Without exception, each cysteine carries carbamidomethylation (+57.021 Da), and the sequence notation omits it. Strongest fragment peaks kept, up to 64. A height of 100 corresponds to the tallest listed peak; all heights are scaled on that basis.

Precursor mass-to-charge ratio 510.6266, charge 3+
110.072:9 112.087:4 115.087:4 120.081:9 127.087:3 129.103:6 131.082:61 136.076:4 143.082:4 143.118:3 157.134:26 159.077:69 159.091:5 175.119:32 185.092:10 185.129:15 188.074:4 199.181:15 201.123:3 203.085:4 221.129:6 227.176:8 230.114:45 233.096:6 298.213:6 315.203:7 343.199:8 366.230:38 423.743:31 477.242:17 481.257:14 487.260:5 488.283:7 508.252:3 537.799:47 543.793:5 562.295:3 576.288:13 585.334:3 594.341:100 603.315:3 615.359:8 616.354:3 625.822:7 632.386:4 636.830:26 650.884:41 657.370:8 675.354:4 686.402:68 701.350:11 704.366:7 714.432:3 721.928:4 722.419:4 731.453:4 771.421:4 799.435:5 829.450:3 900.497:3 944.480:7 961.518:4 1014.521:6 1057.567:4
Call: SAAILLDDVSLTRR
Posterior probability: 0.99
Runners-up: none
Modified residues: none | Elemental formula: C65H116N20O22 | Calculated mass: 1528.8573 Da | Precursor mass error: +0.4 ppm | Share of listed intensity explained: 76% | Organism: Frankia alni | Observed mass: 1528.858 Da | Order not fixed by the main ion series: S10-R13
Matched peaks: 175.119: y1 +R; 632.386: y5; 731.453: y6 +V; 366.230: y6^2; 423.743: y7^2 +D; 481.257: y8^2 +D; 537.799: y9^2 +L; 594.341: y10^2 +L; 650.884: y11^2 +I; 686.402: y12^2 +A; 721.928: y13^2 +A; 159.077: b2 +SA; 230.114: b3 +A; 343.199: b4 +I; 615.359: y5-NH3; 714.432: y6-NH3; 829.450: y7-NH3; 944.480: y8-NH3; 1057.567: y9-NH3; 585.334: y10-H2O^2; 131.082: a2; 315.203: a4; 115.087: internal-AA-CO; 143.082: internal-AA; 157.134: internal-AI-CO; 185.129: internal-AI; 199.181: internal-IL-CO; 201.123: internal-SL; 227.176: internal-IL; 298.213: internal-AIL; 112.087: imm R-NH3

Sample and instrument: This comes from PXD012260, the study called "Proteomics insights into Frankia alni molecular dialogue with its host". The sample under study is from Frankia alni ACN14a. Proteolysis: trypsin. Instrument used: Q Exactive.